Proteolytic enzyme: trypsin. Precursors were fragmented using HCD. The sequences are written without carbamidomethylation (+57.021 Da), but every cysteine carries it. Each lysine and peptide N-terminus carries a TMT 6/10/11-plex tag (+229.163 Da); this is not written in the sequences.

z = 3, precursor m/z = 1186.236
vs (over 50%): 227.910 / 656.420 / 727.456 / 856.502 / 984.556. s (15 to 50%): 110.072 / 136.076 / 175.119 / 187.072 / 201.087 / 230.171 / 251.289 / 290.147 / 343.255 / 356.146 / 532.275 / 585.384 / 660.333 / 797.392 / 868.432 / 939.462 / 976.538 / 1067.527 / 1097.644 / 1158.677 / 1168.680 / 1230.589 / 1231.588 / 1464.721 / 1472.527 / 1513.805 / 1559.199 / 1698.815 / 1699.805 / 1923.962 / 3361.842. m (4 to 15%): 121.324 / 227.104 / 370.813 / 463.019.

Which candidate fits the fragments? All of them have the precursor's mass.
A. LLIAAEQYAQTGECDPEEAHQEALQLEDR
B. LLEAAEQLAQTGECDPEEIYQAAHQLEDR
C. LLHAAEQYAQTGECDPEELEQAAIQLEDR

B; LLEAAEQLAQTGECDPEEIYQAAHQLEDR. b and y ions that find a matching peak: 5 for A, 18 for B and 5 for C.

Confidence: very strong, 99%
Annotation:
984.556,b(7)
727.456,b(5)
656.420,b(4)
856.502,b(6)
1699.805,y(14)+i
136.076,imm(Y)
797.392,y(6)
175.119,y(1)
585.384,b(3)
939.462,y(8)
1097.644,b(8)
230.171,intact tag
356.146,int. PEE
1231.588,y(10)+i
1230.589,y(10)
660.333,y(5)
868.432,y(7)
1168.680,b(9)
1698.815,y(14)
1067.527,y(9)
110.072,imm(H)
290.147,y(2)
343.255,b(1)
201.087,int. EA
187.072,int. GE
532.275,y(4)
227.104,int. PE